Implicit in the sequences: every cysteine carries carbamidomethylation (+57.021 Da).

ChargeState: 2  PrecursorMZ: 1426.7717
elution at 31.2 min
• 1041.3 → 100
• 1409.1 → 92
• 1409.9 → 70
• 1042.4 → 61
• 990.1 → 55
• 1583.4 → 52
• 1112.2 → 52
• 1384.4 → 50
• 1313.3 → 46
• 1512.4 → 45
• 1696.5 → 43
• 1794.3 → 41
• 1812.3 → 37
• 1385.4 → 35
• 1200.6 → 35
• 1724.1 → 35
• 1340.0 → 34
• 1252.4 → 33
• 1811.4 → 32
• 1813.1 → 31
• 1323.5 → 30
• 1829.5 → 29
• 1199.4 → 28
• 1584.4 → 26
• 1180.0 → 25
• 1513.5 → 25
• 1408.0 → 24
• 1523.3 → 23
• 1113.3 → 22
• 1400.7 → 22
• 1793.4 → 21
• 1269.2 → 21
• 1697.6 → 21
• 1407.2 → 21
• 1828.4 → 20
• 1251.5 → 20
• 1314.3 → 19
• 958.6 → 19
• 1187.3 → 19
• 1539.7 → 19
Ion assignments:
1041.3 → y(10)
1112.2 → y(11)
1199.4 → y(12)
1313.3 → y(13)
1384.4 → y(14)
1512.4 → y(15)
1583.4 → y(16)
1696.5 → y(17)
1269.2 → b(12)
1811.4 → b(18)
1042.4 → y(10) M+1
1113.3 → y(11) M+1
1314.3 → y(13) M+1
1385.4 → y(14) M+1
1513.5 → y(15) M+1
1584.4 → y(16) M+1
1697.6 → y(17) M+1
1812.3 → b(18) M+1
Best hit: QNILQQAGTAMLAQANSAPNSILSLLKG (confidence 90%)
Mods: none | Calculated mass: 2851.5226 Da | Precursor mass error: +2.2 ppm | Matched intensity: 50% | Neutral mass: 2851.529 Da

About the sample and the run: The proteins underwent trypsin digestion. Spectra from LTQ Orbitrap. Low-resolution MS/MS; allow 0.5 m/z on fragment masses.